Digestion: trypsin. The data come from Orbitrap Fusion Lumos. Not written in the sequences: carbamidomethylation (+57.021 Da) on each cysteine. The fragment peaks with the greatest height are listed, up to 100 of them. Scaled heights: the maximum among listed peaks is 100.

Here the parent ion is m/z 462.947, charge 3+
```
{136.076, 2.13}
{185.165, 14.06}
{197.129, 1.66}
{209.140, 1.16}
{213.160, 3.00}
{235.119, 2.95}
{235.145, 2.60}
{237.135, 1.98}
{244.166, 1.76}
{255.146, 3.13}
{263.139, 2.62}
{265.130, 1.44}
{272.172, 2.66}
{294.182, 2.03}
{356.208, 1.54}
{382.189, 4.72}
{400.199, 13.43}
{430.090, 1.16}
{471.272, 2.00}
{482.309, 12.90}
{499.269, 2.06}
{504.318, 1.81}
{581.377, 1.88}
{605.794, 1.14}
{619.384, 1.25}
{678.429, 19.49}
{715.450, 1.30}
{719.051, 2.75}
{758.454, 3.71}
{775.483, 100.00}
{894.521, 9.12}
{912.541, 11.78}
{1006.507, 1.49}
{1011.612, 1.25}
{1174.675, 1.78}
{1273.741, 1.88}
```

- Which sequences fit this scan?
  1. IVYVHPPVPIPR	0.99

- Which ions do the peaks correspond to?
  272.172 y2 | 482.309 y4 | 581.377 y5 | 678.429 y6 | 775.483 y7 | 912.541 y8 | 1011.612 y9 | 1174.675 y10 | 1273.741 y11 | 213.160 b2 | 255.146 y2-NH3 | 758.454 y7-NH3 | 185.165 a2 | 197.129 internal-PV | 209.140 internal-VH-CO | 235.119 internal-HP | 235.145 internal-VY-CO | 237.135 internal-VH | 263.139 internal-VY | 294.182 internal-PPV | 400.199 internal-YVH | 499.269 internal-VYVH | 504.318 internal-PPVPI | 136.076 imm(Y)

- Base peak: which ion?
  It is y7 at m/z 775.483: the last 7 residues (PPVPIPR), charge 1+.

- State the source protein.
  Uncharacterized protein (g.1235, A0A1B6H1B5, Cuerna arida), residues 8 to 19.

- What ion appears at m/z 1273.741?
  What appears at m/z 1273.741 is y11, namely the last 11 residues (VYVHPPVPIPR), charge 1+.

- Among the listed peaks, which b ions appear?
  b2.